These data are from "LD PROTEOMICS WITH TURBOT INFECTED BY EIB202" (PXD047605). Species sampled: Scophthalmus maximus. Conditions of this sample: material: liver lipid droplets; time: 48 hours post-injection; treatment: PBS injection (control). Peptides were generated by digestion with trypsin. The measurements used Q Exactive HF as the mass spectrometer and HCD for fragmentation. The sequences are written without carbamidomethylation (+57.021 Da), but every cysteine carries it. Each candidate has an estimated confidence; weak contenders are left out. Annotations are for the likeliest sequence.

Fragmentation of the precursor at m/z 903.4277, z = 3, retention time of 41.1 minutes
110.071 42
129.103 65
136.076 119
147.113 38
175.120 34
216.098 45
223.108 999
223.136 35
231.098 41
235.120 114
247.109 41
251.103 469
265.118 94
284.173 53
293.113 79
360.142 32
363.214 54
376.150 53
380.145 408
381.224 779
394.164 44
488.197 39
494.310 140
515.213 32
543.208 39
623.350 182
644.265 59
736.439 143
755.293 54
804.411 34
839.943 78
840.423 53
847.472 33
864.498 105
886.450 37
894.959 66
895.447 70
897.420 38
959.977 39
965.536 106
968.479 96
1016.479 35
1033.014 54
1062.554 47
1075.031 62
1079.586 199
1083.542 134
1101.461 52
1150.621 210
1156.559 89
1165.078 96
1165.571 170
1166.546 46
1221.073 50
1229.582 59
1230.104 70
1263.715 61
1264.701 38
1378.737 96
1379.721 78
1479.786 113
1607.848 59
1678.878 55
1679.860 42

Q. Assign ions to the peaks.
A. 147.113: y1 +K; 284.173: y2 +H; 381.224: y3 +P; 494.310: y4 +I; 623.350: y5 +E; 736.439: y6 +I; 864.498: y7 +Q; 965.536: y8 +T; 1079.586: y9 +N; 1150.621: y10 +A; 1263.715: y11 +L; 1378.737: y12 +D; 1479.786: y13 +T; 1607.848: y14 +Q; 1678.878: y15 +A; 839.943: y15²⁺; 968.479: y17²⁺ +EQ; 1033.014: y18²⁺ +E; 1083.542: y19²⁺ +T; 1165.078: y20²⁺ +Y; 1229.582: y21²⁺ +E; 251.103: b2 +SY; 380.145: b3 +E; 543.208: b4 +Y; 644.265: b5 +T; 129.103: y1-H2O; 363.214: y3-H2O; 847.472: y7-NH3; 1062.554: y9-NH3; 894.959: y16-H2O²⁺; 895.447: y16-NH3²⁺; 959.977: y17-NH3²⁺; 1075.031: y19-NH3²⁺; 1156.559: y20-NH3²⁺; 1221.073: y21-NH3²⁺; 755.293: b6-H2O; 223.108: a2; 515.213: a4; 897.420: prec-H2O³⁺; 216.098: int(NT); 231.098: int(TE); 235.120: int(PH); 247.109: int(YT-H2O); 265.118: int(YT); 293.113: int(YE); 360.142: int(TEE); 376.150: int(EYT-H2O); 394.164: int(EYT); 488.197: int(TEEQ); 110.071: immonium H; 136.076: immonium Y; 1165.571: y20²⁺ M+1

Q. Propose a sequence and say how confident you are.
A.
1. SYEYTEEQAQTDLANTQIEIPHK (99%)

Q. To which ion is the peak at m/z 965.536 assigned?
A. The ion observed at m/z 965.536 is y8. It represents the last 8 residues (TQIEIPHK), charge 1+.

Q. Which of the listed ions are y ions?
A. y1, y2, y3, y4, y5, y6, y7, y8, y9, y10, y11, y12, y13, y14, y15, y17, y18, y19, y20 and y21.

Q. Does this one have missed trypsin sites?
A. Count: 0.